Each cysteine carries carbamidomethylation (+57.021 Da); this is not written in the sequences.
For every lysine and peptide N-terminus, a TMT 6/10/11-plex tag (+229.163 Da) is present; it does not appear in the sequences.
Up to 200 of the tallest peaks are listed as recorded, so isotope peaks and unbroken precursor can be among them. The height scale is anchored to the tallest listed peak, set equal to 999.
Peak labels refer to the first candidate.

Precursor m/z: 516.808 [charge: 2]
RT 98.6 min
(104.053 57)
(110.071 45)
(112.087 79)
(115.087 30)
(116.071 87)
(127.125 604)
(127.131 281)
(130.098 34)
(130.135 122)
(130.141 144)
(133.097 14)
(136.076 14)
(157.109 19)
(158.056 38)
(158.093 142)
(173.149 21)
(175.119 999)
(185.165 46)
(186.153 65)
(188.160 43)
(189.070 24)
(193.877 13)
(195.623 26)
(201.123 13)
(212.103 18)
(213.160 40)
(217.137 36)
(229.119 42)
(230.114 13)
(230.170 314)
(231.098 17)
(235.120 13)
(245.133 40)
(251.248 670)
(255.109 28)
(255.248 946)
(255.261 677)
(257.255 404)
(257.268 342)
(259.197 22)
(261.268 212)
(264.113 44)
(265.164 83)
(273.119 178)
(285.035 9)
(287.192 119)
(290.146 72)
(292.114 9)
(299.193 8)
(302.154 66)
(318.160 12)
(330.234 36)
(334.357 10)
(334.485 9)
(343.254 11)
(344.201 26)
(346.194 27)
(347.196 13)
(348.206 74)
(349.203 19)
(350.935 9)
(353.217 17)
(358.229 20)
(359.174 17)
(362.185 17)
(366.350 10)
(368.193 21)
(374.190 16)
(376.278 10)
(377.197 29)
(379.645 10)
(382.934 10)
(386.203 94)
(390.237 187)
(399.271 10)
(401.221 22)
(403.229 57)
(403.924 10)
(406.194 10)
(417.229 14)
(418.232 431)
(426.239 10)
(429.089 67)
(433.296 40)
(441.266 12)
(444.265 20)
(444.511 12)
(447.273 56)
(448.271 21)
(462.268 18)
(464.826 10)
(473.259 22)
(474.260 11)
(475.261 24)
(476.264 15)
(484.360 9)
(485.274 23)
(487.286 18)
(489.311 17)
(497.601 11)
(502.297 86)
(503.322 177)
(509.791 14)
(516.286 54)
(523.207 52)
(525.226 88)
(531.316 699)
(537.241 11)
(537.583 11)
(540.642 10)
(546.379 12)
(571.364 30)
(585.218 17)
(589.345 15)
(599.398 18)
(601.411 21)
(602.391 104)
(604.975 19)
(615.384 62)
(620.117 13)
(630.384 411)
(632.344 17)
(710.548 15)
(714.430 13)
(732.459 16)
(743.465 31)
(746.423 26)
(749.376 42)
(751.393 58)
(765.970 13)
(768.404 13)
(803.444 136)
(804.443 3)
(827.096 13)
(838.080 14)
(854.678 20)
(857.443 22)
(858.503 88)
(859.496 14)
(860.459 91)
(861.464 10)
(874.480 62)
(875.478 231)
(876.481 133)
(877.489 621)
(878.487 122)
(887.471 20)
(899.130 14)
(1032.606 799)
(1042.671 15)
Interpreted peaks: 175.119 = y1, 1032.606 = parent, 531.316 = b3, 127.125 = reporter ion, 418.232 = b2, 630.384 = b4, 230.170 = tag ion, 127.131 = reporter ion, 390.237 = a2, 273.119 = y2-NH3, 503.322 = a3, 130.141 = reporter ion, 158.093 = y1-NH3, 130.135 = reporter ion, 287.192 = b1, 602.391 = a4, 386.203 = y3-NH3, 858.503 = b6, 502.297 = y4, 112.087 = immonium R-NH3, 290.146 = y2, 615.384 = y5, 104.053 = immonium M, 403.229 = y3, 743.465 = b5, 344.201 = int MLV, 746.423 = y6, 485.274 = y4-NH3, 259.197 = a1, 157.109 = y1-H2O, 299.193 = y5-H2O 2+
First choice: GMLVLDR
Certainty: 99%
Modified residues: only the fixed ones
Monoisotopic mass: 1031.6000 Da
Intensity explained: 47%
Cleavages seen: 6 of 6
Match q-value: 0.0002
Species: Cyprinodon variegatus
Measured neutral mass: 1031.601 Da
Residues whose order the peaks leave open: none

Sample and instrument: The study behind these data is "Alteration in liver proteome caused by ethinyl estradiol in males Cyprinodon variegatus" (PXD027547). This sample is of Cyprinodon variegatus origin. Sample conditions: run type: fraction series; material: liver; sex: male; TMT mix: 5 ethinyl estradiol 100 ng/L pools and 5 solvent control (DMSO) pools; time: 7 days exposure. Proteins were subjected to digestion with trypsin. Mass spectrometer used: LTQ Orbitrap Elite.